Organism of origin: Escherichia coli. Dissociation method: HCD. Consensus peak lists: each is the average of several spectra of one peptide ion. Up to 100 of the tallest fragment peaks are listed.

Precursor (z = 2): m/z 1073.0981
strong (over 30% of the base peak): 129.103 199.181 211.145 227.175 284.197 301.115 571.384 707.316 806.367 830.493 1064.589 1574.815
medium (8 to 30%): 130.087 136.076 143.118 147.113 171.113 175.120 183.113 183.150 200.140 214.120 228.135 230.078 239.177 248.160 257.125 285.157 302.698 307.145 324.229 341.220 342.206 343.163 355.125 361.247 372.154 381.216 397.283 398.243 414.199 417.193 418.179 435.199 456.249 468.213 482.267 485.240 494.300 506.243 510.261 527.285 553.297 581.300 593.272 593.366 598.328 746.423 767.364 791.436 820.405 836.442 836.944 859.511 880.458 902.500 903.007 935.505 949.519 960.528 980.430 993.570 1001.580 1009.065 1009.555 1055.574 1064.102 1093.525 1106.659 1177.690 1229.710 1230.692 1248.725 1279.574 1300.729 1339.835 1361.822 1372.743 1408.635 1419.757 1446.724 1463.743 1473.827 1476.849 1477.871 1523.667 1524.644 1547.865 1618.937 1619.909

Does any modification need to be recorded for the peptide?
Yes. What should be reported: a sodium ion in place of a proton on the C-terminus.

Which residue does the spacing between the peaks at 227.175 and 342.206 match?
A difference of 115.031 is observed; it matches aspartate (D), residue mass 115.027.

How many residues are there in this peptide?
Residue count: 21.

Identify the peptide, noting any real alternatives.
LLDNAAADLAAISGQKPLITK, carrying a sodium ion in place of a proton (+21.982 Da) at an undetermined site, firm

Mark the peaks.
199.18 -> a2, 227.18 -> b2, 1064.59 -> prec-NH3++, 301.12 -> internal-DNA, 593.37 -> y5, 527.29 -> b5, 1547.87 -> y15, 993.57 -> y9, 1177.69 -> y11, 1248.73 -> y12, 414.20 -> internal-LDNA, 324.23 -> internal-PLI, 903.01 -> y18++ isotope, 1476.85 -> y14, 456.25 -> b4, 581.30 -> b6-NH3, 343.16 -> internal-LDN, 1618.94 -> y16, 1477.87 -> y14 isotope, 1106.66 -> y10, 1361.82 -> y13, 510.26 -> b5-NH3, 342.21 -> b3, 372.15 -> internal-DNAA, 902.50 -> y18++, 767.36 -> b8-NH3, 257.13 -> internal-NAA, 1064.10 -> prec-H2O++, 1230.69 -> y12-H2O, 598.33 -> b6, 214.12 -> internal-AAA, 880.46 -> b9-NH3

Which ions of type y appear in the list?
y5, y9, y10, y11, y12, y13, y14, y15, y16 and y18.